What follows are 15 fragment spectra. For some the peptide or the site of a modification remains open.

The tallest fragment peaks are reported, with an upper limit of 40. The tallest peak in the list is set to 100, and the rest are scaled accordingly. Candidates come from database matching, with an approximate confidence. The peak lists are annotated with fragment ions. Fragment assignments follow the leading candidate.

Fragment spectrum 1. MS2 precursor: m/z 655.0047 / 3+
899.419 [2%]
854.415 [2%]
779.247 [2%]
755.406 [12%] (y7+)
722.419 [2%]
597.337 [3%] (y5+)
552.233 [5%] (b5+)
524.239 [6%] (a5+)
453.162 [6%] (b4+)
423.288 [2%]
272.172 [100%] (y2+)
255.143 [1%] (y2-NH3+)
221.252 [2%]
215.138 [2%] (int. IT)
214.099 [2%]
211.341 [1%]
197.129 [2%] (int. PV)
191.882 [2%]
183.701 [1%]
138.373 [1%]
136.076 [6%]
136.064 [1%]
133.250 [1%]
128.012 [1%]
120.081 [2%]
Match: (pyro)-QEDPVVEITTITGPIDPR, probability 90%
Precursor error: -1.2 ppm | Measured neutral mass: 1961.992 Da

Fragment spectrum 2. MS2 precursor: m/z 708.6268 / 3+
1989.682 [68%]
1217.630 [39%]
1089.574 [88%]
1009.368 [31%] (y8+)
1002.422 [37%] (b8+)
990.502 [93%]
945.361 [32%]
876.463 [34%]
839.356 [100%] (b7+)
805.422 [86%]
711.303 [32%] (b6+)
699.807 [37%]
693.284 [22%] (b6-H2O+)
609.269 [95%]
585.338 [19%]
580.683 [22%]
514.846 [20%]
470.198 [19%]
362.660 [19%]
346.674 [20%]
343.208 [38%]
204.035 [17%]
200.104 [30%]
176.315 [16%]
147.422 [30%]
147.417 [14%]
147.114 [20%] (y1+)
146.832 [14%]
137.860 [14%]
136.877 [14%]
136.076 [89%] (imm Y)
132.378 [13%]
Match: DDEHTIQYLSDM(ox)DNM(ox)HK, probability 90%
Precursor error: +0.7 ppm | Measured neutral mass: 2122.859 Da

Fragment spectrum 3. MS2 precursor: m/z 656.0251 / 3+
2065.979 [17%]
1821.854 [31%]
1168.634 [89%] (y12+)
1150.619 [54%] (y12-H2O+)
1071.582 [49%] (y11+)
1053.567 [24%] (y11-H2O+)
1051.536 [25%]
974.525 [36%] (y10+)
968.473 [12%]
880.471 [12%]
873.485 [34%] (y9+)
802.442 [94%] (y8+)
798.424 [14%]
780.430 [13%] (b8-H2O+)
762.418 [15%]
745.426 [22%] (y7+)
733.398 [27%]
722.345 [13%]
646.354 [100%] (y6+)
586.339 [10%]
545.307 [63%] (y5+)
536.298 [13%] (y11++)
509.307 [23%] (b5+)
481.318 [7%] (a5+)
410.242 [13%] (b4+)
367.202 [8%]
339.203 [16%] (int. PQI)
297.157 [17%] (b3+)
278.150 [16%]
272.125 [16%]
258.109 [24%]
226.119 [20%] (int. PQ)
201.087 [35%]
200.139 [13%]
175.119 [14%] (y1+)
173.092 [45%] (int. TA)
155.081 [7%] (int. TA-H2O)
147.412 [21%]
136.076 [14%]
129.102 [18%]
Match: APQIVTTSPPTAGVTGALER, probability 99%
Precursor error: +0.2 ppm | Measured neutral mass: 1965.053 Da

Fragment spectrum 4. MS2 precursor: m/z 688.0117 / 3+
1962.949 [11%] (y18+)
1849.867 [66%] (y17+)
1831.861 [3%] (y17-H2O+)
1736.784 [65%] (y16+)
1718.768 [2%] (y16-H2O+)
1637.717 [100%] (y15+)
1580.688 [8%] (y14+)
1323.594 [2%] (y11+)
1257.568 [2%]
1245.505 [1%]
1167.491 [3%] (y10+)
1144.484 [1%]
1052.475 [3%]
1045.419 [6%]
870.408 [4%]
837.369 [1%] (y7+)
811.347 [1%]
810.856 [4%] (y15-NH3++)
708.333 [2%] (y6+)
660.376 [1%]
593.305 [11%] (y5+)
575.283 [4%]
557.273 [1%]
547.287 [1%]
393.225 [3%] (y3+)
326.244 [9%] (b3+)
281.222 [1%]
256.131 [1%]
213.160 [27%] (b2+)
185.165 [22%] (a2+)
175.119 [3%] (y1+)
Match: VLLVGGAERDNTEDAEFAR, probability 99%
Precursor error: +0.3 ppm | Measured neutral mass: 2061.013 Da

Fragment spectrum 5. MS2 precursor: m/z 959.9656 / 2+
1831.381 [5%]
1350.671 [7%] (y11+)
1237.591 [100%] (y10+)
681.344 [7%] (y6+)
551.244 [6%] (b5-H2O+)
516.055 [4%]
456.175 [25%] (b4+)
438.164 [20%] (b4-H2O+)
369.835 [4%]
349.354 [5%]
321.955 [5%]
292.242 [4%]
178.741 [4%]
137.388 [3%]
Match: (pyro)-QENTLIPWC(cam)LPHTGNR, probability 90%
Precursor error: +0.6 ppm | Measured neutral mass: 1917.917 Da

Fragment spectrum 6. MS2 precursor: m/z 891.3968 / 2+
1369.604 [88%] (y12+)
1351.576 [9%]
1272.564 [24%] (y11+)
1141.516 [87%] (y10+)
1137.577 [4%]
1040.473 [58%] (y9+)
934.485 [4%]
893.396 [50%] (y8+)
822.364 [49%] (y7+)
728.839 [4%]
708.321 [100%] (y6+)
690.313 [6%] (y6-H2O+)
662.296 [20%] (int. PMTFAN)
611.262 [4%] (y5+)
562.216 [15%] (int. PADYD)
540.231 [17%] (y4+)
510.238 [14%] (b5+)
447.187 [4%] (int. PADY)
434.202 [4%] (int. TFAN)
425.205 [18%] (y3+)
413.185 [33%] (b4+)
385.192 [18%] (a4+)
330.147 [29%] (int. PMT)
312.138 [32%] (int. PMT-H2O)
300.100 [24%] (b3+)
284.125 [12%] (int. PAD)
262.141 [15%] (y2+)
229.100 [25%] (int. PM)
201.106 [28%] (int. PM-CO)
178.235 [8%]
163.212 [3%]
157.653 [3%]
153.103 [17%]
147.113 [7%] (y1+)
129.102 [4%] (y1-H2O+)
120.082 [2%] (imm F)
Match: (pyro)-QGMLPMTFANPADYDK, probability 99%
Precursor error: -0.6 ppm | Measured neutral mass: 1780.779 Da

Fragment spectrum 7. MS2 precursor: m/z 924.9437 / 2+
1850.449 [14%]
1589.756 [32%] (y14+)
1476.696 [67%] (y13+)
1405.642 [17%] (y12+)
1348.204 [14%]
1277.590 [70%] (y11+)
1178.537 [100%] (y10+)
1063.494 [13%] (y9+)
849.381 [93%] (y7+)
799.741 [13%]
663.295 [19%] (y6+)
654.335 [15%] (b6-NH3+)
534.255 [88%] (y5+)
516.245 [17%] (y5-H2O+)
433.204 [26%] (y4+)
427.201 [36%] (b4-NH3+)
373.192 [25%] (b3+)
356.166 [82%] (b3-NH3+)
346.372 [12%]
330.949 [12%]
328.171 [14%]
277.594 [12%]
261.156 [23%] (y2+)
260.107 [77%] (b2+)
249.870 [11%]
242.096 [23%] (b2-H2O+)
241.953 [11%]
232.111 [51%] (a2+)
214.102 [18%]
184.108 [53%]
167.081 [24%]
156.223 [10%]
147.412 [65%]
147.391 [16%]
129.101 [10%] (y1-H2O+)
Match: QMIAQVDTIWETGDNK, probability 99%
Precursor error: +0.3 ppm | Measured neutral mass: 1847.873 Da

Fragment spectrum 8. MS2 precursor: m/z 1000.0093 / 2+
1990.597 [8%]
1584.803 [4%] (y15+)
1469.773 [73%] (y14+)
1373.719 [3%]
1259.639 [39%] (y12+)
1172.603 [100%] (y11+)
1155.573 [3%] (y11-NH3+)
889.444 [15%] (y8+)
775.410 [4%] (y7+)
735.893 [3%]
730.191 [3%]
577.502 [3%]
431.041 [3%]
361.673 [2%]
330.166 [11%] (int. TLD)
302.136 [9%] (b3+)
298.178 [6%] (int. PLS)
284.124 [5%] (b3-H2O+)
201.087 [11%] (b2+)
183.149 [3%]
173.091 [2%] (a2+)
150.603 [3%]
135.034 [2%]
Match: AETLDPLSPSVNSQANISR, probability 90%
Precursor error: +1.1 ppm | Measured neutral mass: 1998.004 Da

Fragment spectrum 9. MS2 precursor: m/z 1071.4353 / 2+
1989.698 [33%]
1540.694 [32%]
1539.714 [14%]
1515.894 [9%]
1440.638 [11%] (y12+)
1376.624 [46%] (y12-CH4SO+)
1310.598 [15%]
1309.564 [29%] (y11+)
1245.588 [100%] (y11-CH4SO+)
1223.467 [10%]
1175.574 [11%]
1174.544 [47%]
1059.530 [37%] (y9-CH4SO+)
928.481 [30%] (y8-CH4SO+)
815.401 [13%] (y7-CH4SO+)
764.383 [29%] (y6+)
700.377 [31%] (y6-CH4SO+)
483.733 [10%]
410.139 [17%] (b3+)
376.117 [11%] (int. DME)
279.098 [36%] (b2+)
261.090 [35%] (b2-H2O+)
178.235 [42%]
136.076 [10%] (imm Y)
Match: YDMEYMADMLDNTNLM(ox)R, probability 70% or YDMEYM(ox)ADMLDNTNLMR, probability 10% or YDMEYMADM(ox)LDNTNLMR, probability 10%
Measured neutral mass: 2140.856 Da

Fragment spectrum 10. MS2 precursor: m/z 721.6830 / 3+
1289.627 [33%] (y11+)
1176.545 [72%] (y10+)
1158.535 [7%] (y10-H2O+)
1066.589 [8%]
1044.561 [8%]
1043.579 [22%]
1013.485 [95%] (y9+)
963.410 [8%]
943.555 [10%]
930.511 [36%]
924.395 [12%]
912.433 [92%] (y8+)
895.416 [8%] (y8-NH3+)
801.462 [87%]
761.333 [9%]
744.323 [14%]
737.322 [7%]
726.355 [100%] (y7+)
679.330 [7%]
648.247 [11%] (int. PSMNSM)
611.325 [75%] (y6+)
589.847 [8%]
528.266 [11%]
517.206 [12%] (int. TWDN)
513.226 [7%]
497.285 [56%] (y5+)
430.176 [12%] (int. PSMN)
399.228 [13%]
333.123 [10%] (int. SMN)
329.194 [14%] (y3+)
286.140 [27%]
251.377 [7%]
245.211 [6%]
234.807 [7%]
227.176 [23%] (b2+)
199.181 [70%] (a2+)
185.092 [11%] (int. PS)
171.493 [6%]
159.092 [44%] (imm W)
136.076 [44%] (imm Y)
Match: LIPSMNSMLYTWDNPAGPR, probability 99%
Precursor error: -0.8 ppm | Measured neutral mass: 2162.027 Da

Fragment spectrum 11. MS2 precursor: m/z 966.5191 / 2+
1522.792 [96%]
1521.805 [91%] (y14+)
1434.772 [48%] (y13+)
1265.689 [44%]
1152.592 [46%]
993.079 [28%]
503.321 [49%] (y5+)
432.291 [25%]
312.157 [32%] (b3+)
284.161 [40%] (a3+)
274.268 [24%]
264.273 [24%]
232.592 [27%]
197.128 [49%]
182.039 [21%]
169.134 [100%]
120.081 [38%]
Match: VDPVSGLIDYEQLAITAK, probability 60%
Measured neutral mass: 1931.024 Da

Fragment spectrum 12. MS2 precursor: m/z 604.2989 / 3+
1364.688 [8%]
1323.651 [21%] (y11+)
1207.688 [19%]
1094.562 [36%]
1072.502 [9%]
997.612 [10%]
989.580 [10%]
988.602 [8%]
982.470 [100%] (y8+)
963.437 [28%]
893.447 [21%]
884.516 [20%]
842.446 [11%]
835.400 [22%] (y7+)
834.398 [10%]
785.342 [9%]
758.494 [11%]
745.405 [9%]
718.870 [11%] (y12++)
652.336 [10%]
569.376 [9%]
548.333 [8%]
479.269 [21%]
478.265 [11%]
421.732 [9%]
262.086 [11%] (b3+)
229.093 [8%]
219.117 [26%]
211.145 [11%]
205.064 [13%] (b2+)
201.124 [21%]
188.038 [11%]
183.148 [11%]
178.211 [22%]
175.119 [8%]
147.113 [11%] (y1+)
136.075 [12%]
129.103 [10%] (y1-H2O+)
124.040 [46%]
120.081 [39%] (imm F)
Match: GM(ox)GLINNIFNDEAMKK, probability 90%
Precursor error: -0.3 ppm | Measured neutral mass: 1809.875 Da

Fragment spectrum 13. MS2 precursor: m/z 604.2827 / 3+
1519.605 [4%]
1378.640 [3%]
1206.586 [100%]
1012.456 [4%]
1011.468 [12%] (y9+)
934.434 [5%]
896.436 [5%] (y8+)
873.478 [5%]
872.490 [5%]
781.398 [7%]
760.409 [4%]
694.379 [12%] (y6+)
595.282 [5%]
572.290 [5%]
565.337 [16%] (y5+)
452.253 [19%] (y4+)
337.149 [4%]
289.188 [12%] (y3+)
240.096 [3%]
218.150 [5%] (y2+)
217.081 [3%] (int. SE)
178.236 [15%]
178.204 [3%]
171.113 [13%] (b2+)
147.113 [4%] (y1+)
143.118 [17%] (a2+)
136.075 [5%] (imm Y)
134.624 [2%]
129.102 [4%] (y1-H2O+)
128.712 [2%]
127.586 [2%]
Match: AVLNSDAEDDSEIYAAK, probability 99%
Precursor error: -0.3 ppm | Measured neutral mass: 1809.826 Da

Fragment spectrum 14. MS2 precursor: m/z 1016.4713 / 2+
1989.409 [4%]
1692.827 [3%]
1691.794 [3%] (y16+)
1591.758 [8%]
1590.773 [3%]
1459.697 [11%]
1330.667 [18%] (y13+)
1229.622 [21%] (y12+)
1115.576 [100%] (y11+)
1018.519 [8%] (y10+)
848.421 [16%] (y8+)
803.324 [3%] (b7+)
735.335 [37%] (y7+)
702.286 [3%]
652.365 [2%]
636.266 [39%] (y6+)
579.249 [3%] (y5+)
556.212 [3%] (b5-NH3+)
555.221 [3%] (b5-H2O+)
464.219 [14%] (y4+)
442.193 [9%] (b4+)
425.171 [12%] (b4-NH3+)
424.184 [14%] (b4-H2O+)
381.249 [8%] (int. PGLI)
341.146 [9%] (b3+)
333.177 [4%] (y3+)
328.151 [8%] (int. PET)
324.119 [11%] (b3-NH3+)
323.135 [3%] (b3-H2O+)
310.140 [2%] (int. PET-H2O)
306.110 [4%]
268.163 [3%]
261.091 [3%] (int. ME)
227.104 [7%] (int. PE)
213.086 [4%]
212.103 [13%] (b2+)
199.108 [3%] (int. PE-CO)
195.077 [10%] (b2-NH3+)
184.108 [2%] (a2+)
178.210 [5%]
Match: NPETMETNPGLIVGDMGEK, probability 99%
Precursor error: -0.4 ppm | Measured neutral mass: 2030.928 Da

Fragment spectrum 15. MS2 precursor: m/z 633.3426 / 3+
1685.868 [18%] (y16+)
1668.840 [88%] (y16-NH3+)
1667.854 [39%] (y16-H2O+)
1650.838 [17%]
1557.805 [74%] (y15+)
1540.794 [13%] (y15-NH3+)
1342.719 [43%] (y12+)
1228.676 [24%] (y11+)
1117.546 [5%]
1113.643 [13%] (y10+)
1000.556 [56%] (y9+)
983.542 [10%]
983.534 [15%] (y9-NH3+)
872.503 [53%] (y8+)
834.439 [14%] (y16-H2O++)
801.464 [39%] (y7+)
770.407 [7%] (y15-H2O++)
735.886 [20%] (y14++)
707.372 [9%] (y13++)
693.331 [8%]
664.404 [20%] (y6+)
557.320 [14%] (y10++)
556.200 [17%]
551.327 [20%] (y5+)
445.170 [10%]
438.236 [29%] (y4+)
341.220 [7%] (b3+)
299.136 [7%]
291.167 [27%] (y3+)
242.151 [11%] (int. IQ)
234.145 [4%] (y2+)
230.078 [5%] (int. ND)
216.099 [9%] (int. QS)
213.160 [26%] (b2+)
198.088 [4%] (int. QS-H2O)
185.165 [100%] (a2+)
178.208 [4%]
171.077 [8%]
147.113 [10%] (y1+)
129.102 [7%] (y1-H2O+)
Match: VIQSGANDIQAHLLFGSK, probability 99%
Precursor error: +0.1 ppm | Measured neutral mass: 1897.006 Da

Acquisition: Species listed for the study: Spodoptera frugiperda and Trichoplusia ni. The sample was digested using trypsin. Processing: isotope clusters collapsed and converted to charge 1; other peaks left as measured.